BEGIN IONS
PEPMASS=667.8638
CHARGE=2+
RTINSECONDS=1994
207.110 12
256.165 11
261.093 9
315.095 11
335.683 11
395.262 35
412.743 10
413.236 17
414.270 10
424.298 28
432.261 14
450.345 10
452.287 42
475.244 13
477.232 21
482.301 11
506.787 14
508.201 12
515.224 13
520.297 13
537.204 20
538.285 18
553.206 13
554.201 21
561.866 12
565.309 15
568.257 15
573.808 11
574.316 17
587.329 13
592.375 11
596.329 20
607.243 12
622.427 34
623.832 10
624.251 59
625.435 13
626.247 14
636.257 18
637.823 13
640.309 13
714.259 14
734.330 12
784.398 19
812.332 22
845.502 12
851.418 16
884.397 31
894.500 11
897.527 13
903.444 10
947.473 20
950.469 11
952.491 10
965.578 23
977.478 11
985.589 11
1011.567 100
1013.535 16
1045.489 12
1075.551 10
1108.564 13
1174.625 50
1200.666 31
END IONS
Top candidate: VKPVVVSMGNYAA 60%
Peaks accounted for: 424.298 = b4 | 622.427 = b6 | 897.527 = b9 | 1011.567 = b10 | 1174.625 = b11

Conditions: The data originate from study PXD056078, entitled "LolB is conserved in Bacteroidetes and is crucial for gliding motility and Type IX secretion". The sample was taken from Flavobacterium johnsoniae. Protease used: trypsin. Measured on timsTOF Pro.